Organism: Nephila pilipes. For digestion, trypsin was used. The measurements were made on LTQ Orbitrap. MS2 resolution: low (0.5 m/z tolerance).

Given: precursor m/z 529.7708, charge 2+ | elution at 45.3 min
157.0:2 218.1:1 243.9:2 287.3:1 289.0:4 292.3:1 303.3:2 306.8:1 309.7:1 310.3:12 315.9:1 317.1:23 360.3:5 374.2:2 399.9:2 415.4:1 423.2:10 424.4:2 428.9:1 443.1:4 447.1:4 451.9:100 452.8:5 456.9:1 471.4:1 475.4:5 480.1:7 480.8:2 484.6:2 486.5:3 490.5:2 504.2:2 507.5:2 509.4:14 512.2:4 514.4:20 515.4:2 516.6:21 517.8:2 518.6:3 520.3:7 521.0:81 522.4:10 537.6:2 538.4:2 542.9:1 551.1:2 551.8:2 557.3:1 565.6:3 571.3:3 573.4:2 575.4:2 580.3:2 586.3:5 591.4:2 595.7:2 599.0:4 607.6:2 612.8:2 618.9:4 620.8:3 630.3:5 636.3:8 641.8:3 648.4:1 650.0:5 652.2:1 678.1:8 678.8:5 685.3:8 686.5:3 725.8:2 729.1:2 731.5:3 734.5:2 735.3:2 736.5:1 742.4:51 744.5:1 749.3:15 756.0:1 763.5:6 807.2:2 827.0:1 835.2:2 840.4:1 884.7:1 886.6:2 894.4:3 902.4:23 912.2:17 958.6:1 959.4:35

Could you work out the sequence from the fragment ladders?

Precursor m/z = 529.7708, charge = 2+, neutral mass = 1057.527 Da.

From a start of water plus a proton (19.018), the y ions read from the C-terminal end:
y? 423.2: +404.2 = a stretch that the mass alone does not identify
y? 522.4: +99.2 = V
y? 685.3: +162.9 = Y
y? 742.4: +57.1 = G
y? 902.4: +160.0 = C(+57.02)
y? 959.4: +57.0 = G
From the last y ion up to MH+: 99.1 = V

Reading the b ions from the N-terminus, with a proton (1.007) as the start:
b? 317.1: +316.1 = a gap consistent with C(+57.02) + R
b? 374.2: +57.1 = G
b? 636.3: +262.1 = a gap consistent with D + F, or D + M(+15.99), or M + M, or V + Y
b? 749.3: +113.0 = L/I
Spacing between the final b ion and MH+ minus water: 291.2 = a gap consistent with C(+57.02) + M, or K/Q + Y

Putting the steps together: VGC[Carbamidomethyl]GYVL[291.2]. This is not a full sequence. Any L could be I.

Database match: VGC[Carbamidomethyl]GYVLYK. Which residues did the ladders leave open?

- YK: calculated 291.158, observed 291.2
Peptide mass: 1057.527 Da (calculated).

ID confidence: 0.99
Fragment annotation: 451.9: y7++, 521.0: precursor-H2O++, 742.4: y6, 959.4: y8, 317.1: b3, 902.4: y7, 749.3: b7, 423.2: y3, 522.4: y4, 636.3: b6, 685.3: y5, 480.1: y8++, 894.4: b8-H2O, 374.2: b4, 424.4: y3 13C